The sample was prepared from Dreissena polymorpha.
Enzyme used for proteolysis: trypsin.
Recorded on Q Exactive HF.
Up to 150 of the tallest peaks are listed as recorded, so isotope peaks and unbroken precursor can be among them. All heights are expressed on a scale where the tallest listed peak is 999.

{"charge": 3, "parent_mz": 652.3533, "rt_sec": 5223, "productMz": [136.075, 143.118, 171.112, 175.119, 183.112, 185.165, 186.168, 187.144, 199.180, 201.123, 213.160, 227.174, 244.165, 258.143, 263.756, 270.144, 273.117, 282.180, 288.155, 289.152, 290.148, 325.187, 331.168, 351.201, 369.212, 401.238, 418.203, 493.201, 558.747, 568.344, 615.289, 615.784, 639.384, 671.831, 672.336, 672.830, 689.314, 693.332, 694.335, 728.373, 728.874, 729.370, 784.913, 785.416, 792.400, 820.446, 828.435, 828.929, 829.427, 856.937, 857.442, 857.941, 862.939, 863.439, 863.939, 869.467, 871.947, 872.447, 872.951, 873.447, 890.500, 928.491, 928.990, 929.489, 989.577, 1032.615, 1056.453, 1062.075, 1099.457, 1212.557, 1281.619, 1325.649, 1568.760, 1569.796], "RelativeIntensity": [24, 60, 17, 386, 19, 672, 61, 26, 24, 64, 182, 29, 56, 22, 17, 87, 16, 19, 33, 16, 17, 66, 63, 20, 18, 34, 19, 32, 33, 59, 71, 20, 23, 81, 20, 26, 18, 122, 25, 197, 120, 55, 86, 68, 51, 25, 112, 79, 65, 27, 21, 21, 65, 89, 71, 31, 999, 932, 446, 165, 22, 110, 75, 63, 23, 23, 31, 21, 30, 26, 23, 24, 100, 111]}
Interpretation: unknown